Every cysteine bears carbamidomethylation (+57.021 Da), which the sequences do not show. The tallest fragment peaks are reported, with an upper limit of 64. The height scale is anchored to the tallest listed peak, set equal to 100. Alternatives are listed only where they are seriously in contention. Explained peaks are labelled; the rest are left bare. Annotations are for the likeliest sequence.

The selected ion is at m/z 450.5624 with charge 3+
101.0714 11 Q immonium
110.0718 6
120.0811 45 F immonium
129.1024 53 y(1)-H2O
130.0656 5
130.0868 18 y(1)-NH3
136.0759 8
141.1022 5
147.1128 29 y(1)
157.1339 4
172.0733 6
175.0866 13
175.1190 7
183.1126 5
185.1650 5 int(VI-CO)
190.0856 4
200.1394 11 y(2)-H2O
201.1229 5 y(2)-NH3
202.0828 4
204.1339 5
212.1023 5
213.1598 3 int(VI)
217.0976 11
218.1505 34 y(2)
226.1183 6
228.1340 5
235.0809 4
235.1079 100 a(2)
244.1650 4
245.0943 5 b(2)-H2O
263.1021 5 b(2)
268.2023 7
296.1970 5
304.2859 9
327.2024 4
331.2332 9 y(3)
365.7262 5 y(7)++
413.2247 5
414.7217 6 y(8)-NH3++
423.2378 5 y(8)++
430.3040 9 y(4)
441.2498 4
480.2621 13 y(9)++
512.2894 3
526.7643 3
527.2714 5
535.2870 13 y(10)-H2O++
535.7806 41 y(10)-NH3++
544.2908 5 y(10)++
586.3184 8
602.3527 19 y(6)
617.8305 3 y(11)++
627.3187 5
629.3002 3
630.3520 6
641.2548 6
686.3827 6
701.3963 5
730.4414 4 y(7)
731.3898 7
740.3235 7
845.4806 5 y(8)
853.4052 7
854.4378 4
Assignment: DFQNDKGDVIAK
ID confidence: confident, 99%
Mods: none | Calculated monoisotopic mass: 1348.6623 Da | Mass error: +2.3 ppm | Explained intensity: 68% | Bonds covered: 10 of 11 | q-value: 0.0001 | Species: Toxoplasma gondii

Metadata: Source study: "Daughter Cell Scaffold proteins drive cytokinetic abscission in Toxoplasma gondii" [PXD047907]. Material from Toxoplasma gondii GT1 was analysed. Sample details: material: tachyzoites. The proteins had been digested by trypsin. The instrument in this experiment was Q Exactive.